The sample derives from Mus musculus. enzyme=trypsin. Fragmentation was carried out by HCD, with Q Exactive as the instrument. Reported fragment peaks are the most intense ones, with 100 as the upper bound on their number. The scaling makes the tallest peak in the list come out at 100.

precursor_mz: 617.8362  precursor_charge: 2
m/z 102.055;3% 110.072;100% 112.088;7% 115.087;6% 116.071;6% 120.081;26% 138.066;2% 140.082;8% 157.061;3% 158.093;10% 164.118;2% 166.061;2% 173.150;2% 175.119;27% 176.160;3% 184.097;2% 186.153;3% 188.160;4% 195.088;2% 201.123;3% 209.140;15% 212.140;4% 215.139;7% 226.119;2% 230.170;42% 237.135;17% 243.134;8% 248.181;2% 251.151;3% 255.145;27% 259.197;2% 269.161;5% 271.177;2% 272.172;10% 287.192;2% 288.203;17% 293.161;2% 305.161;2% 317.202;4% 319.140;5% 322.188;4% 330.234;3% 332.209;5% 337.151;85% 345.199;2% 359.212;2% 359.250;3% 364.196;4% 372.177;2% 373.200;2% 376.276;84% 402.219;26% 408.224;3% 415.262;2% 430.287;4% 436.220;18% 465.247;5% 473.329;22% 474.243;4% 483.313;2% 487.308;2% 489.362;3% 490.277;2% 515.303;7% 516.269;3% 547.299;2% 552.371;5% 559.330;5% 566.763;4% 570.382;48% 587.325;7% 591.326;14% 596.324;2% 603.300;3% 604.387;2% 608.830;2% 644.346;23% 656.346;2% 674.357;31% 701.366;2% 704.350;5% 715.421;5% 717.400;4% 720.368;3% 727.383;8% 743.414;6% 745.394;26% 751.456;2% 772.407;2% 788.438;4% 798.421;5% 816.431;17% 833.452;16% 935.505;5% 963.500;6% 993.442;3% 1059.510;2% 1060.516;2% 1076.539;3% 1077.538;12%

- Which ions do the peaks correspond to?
  y1 +R = 175.119 | y2 +P = 272.172 | y4 +AF = 490.277 | y5 +T = 591.326 | y6 +E = 720.368 | y7 +L = 833.452 | b1 +[+229.1629]-G = 287.192 | b2 +D = 402.219 | b3 +L = 515.303 | b4 +E = 644.346 | b5 +T = 745.394 | b6 +A = 816.431 | b7 +F = 963.500 | y1-NH3 = 158.093 | y2-NH3 = 255.145 | y7-H2O++ = 408.224 | b5-H2O = 727.383 | b6-H2O = 798.421 | a1 = 259.197 | a3 = 487.308 | a5 = 717.400 | a6 = 788.438 | a7 = 935.505 | parent-H2O++ = 608.830 | immonium E = 102.055 | immonium R-NH3 = 112.088 | immonium F = 120.081 | cleaved tag = 230.170

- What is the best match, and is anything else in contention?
  [+229.1629]-GDLETAFPR - near certain, 99%

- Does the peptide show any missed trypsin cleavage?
  Missed cleavages: none.